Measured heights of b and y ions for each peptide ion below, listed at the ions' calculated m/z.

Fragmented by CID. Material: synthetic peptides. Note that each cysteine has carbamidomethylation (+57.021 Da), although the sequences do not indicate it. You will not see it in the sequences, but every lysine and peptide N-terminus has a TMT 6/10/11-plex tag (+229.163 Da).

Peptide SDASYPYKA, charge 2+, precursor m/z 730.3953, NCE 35
317.202 <90> b(1)
432.229 <330> b(2)
447.313 <90> y(2)
503.266 <100> b(3)
514.784 <10> y(7)^2
572.298 <100> y(8)^2
590.298 <160> b(4)
610.376 <40> y(3)
685.871 <1000> b(8)^2
707.429 <590> y(4)
753.362 <210> b(5)
870.492 <90> y(5)
957.524 <100> y(6)
1013.478 <50> b(7)
1028.561 <280> y(7)
1143.588 <40> y(8)

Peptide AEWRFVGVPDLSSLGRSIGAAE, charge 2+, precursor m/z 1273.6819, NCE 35
430.250 <30> b(2)
616.329 <20> b(3)
703.373 <10> y(7)
760.395 <30> y(8)
772.430 <30> b(4)
793.930 <10> b(12)^2
837.446 <10> b(13)^2
873.479 <30> y(9)
893.988 <10> b(14)^2
919.499 <30> b(5)
960.511 <30> y(10)
966.021 <20> y(19)^2
1000.549 <70> b(16)^2
1018.567 <40> b(6)
1044.065 <50> b(17)^2
1047.543 <40> y(11)
1059.061 <300> y(20)^2
1075.589 <40> b(7)
1100.607 <10> b(18)^2
1123.582 <20> y(21)^2
1129.118 <30> b(19)^2
1160.627 <1000> y(12)
1164.637 <40> b(20)^2
1174.657 <150> b(8)
1200.155 <190> b(21)^2
1372.707 <140> y(14)
1386.737 <830> b(10)
1471.775 <20> y(15)
1499.821 <20> b(11)
1528.797 <60> y(16)
1586.853 <10> b(12)
1627.865 <30> y(17)
1774.933 <50> y(18)
1843.990 <10> b(15)

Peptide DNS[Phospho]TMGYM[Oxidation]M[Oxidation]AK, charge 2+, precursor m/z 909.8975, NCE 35
345.197 <1000> b(1)
376.276 <900> y(1)
447.313 <250> y(2)
459.240 <270> b(2)
481.238 <80> y(6)^2
546.758 <120> y(7)^2
594.348 <320> y(3)
597.282 <70> y(8)^2
626.238 <280> b(3)
680.781 <80> y(9)^2
727.286 <60> b(4)
737.803 <430> y(10)^2
741.384 <390> y(4)
858.327 <600> b(5)
915.348 <70> b(6)
961.468 <1000> y(6)
1078.411 <370> b(7)
1092.509 <400> y(7)
1193.557 <920> y(8)
1225.447 <130> b(8)
1360.555 <50> y(9)
1372.482 <110> b(9)
1443.519 <280> b(10)
1474.598 <360> y(10)

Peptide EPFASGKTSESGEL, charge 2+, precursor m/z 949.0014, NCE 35
359.213 <310> b(1)
456.266 <30> b(2)
588.345 <70> b(7)^2
603.334 <100> b(3)
638.869 <80> b(8)^2
647.838 <30> y(11)^2
674.371 <130> b(4)
682.385 <70> b(9)^2
722.320 <10> y(7)
746.906 <510> b(10)^2
761.403 <70> b(5)
769.899 <190> y(13)^2
790.422 <160> b(11)^2
818.425 <230> b(6)
883.454 <1000> b(13)^2
1079.578 <40> y(8)
1136.600 <140> y(9)
1175.682 <30> b(7)
1223.632 <230> y(10)
1276.730 <30> b(8)
1294.669 <140> y(11)
1363.762 <10> b(9)
1441.737 <30> y(12)
1538.790 <800> y(13)

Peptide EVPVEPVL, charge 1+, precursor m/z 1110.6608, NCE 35
359.213 <120> b(1)
457.266 <10> y(4)
458.281 <360> b(2)
555.334 <30> b(3)
653.387 <120> y(6)
654.402 <200> b(4)
752.455 <70> y(7)
783.445 <1000> b(5)
880.498 <60> b(6)
979.566 <370> b(7)

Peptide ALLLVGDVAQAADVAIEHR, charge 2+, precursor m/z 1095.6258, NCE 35
312.178 <70> y(2)
414.291 <400> b(2)
441.220 <120> y(3)
527.375 <670> b(3)
554.305 <70> y(4)
555.289 <30> y(10)^2
590.807 <20> y(11)^2
625.342 <260> y(5)
640.460 <820> b(4)
697.855 <30> y(13)^2
724.410 <840> y(6)
726.365 <30> y(14)^2
739.528 <760> b(5)
796.549 <210> b(6)
832.442 <30> y(16)^2
839.437 <170> y(7)
888.984 <40> y(17)^2
910.474 <210> y(8)
911.576 <920> b(7)
945.526 <30> y(18)^2
981.511 <370> y(9)
1008.570 <110> b(18)^2
1010.645 <530> b(8)
1109.570 <140> y(10)
1180.607 <390> y(11)
1209.740 <210> b(10)
1279.675 <630> y(12)
1280.778 <570> b(11)
1351.815 <170> b(12)
1394.702 <200> y(13)
1451.724 <1000> y(14)
1466.842 <500> b(13)
1550.792 <470> y(15)
1565.910 <230> b(14)
1636.947 <110> b(15)
1663.876 <340> y(16)
1750.031 <120> b(16)
1776.960 <150> y(17)
1879.074 <130> b(17)
1890.044 <40> y(18)

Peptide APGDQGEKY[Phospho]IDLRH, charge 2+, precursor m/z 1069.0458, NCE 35
301.207 <30> b(1)
425.262 <560> y(3)
455.282 <20> b(3)
540.289 <20> y(4)
570.308 <1000> b(4)
621.348 <70> b(8)^2
627.334 <20> y(7)^2
653.373 <10> y(5)
691.855 <20> y(8)^2
698.367 <110> b(5)
720.366 <50> y(9)^2
755.389 <40> b(6)
841.909 <130> y(11)^2
856.918 <60> b(11)^2
870.419 <540> y(12)^2
884.431 <200> b(7)
896.403 <100> y(6)
913.461 <120> b(12)^2
918.946 <700> y(13)^2
991.511 <590> b(13)^2
1241.689 <60> b(8)
1253.661 <100> y(7)
1439.724 <40> y(9)
1484.719 <40> b(9)
1567.783 <120> y(10)
1597.803 <60> b(10)
1712.830 <660> b(11)
1739.832 <50> y(12)
1825.914 <30> b(12)
1836.884 <70> y(13)
1982.015 <20> b(13)

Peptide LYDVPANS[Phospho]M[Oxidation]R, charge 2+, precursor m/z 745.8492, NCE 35
322.154 <100> y(2)
343.254 <60> b(1)
386.146 <20> y(6)^2
489.153 <40> y(3)
506.318 <70> b(2)
574.726 <50> y(9)^2
603.196 <30> y(4)
621.345 <1000> b(3)
674.233 <180> y(5)
720.413 <520> b(4)
771.286 <250> y(6)
817.466 <20> b(5)
870.354 <380> y(7)
888.503 <60> b(6)
985.381 <60> y(8)
1002.546 <40> b(7)
1148.444 <40> y(9)
1316.579 <20> b(9)

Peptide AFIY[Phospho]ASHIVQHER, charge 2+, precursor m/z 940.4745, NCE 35
301.207 <150> b(1)
304.162 <20> y(2)
441.220 <50> y(3)
448.276 <240> b(2)
538.783 <20> y(9)^2
561.360 <210> b(3)
569.279 <150> y(4)
606.804 <30> b(8)^2
660.298 <30> y(10)^2
668.347 <340> y(5)
720.368 <60> b(10)^2
781.432 <190> y(6)
788.897 <40> b(11)^2
790.375 <110> y(12)^2
804.389 <280> b(4)
853.419 <270> b(12)^2
875.427 <360> b(5)
918.490 <1000> y(7)
962.459 <90> b(6)
1005.522 <160> y(8)
1076.560 <210> y(9)
1099.517 <130> b(7)
1212.602 <210> b(8)
1311.670 <240> b(9)
1319.589 <180> y(10)
1432.673 <140> y(11)
1439.729 <100> b(10)
1576.787 <40> b(11)
1579.742 <120> y(12)
1705.830 <150> b(12)

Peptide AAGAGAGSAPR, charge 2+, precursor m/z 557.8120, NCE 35
175.119 <230> y(1)
244.135 <30> y(5)^2
272.172 <290> y(2)
301.207 <550> b(1)
308.164 <20> y(7)^2
343.209 <190> y(3)
372.244 <390> b(2)
429.266 <280> b(3)
430.241 <50> y(4)
487.262 <180> y(5)
500.303 <500> b(4)
557.324 <30> b(5)
615.321 <280> y(7)
628.362 <230> b(6)
685.383 <140> b(7)
686.358 <170> y(8)
743.379 <760> y(9)
772.415 <380> b(8)
814.417 <1000> y(10)
843.452 <960> b(9)
940.505 <270> b(10)